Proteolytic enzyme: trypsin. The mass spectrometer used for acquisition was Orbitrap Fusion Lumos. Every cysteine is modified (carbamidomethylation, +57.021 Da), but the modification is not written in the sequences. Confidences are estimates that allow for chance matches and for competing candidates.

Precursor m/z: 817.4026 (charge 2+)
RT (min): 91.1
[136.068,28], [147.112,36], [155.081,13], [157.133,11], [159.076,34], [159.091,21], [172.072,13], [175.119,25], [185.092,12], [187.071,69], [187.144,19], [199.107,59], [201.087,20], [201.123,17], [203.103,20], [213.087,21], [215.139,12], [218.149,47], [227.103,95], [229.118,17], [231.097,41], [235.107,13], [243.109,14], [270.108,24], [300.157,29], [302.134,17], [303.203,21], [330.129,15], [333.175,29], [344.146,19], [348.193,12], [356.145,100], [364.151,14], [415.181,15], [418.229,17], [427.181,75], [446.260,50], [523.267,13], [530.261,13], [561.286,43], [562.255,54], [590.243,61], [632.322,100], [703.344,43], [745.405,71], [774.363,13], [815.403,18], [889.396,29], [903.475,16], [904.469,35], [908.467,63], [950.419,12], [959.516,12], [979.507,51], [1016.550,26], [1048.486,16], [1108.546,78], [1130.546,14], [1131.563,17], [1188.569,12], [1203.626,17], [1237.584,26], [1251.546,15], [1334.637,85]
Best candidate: DALPEEAYIADLDAK - secure
Molecular formula: C72H112N16O27
Monoisotopic mass: 1632.7883 Da
Precursor error: +1.4 ppm
Matched intensity: 67%
Neutral mass: 1632.791 Da
Matched peaks: 147.112 = y1, 159.076 = a2, 187.071 = b2, 199.107 = int. PE-CO, 201.087 = int. EA, 201.123 = y2-NH3, 218.149 = y2, 227.103 = int. PE, 229.118 = int. DL, 235.107 = int. AY, 300.157 = b3, 330.129 = int. EEA, 333.175 = y3, 344.146 = int. DLD, 348.193 = int. AYI, 356.145 = int. PEE, 364.151 = int. EAY, 415.181 = int. ADLD, 427.181 = int. PEEA, 446.260 = y4, 561.286 = y5, 590.243 = int. PEEAY, 632.322 = y6, 745.405 = y7, 889.396 = b8, 908.467 = y8, 979.507 = y9, 1108.546 = y10, 1237.584 = y11, 1334.637 = y12